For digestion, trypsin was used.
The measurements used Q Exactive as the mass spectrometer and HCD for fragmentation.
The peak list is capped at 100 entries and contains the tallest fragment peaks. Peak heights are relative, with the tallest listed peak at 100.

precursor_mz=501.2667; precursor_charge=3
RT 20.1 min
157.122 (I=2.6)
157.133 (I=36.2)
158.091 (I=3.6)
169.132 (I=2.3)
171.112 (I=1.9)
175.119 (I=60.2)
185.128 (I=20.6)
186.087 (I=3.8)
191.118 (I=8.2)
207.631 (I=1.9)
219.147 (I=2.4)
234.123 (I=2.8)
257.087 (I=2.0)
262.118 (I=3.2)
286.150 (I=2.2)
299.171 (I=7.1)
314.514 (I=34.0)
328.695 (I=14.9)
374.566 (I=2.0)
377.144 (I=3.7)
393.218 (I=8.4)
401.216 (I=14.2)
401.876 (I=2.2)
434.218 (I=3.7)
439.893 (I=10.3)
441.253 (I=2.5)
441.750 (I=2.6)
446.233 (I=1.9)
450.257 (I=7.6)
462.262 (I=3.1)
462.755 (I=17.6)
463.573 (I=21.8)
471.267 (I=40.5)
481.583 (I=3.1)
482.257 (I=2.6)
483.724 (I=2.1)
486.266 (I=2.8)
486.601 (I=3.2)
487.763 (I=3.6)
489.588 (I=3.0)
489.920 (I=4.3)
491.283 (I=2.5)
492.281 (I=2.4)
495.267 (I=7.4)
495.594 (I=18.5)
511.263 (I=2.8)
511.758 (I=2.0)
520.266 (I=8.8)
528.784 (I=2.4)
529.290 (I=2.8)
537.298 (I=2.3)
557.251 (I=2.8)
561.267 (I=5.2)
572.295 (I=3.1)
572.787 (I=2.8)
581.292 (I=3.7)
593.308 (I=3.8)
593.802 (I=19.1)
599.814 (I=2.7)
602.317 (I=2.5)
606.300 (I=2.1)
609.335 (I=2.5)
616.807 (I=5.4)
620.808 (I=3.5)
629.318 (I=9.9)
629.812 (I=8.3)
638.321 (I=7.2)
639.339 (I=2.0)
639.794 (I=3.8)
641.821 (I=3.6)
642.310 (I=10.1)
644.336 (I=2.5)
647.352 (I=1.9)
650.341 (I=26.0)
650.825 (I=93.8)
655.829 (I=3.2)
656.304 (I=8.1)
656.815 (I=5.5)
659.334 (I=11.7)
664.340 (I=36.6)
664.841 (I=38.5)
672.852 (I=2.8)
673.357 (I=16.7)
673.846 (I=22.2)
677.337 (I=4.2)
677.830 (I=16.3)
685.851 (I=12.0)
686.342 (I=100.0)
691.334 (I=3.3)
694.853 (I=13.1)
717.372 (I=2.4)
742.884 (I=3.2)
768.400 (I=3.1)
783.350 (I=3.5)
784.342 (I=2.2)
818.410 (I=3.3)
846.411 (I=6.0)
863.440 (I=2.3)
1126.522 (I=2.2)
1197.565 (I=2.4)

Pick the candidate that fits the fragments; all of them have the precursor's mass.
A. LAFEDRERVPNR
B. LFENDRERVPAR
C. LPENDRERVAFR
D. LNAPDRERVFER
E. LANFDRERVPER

Option E, LANFDRERVPER.

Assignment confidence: very strong, 99%
Fragment ions: a2 at 157.133 | y1-17 at 158.091 | y1 at 175.119 | b2 at 185.128 | AN internal at 186.087 | NF-28 internal at 234.123 | NF internal at 262.118 | y2-18 at 286.150 | b3 at 299.171 | y5^2 at 328.695 | NFD internal at 377.144 | y6^2 at 393.218 | y3 at 401.216 | y9^3 at 401.876 | y10^3 at 439.893 | b4 at 446.233 | y7-18^2 at 462.262 | y7-17^2 at 462.755 | y11^3 at 463.573 | y7^2 at 471.267 | prec-18^3 at 495.267 | prec-17^3 at 495.594 | y8-17^2 at 520.266 | y8^2 at 528.784 | y8^2 M+1 at 529.290 | b5 at 561.267 | y9-18^2 at 593.308 | y9-17^2 at 593.802 | b10^2 at 599.814 | y9^2 at 602.317 | y10-18^2 at 650.341 | y10-17^2 at 650.825 | b11-17^2 at 655.829 | y10^2 at 659.334 | b11^2 at 664.340 | b11^2 M+1 at 664.841 | y11-18^2 at 685.851 | y11-17^2 at 686.342 | y11^2 at 694.853 | b6 at 717.372 | y6-17 at 768.400 | a7 at 818.410 | b7 at 846.411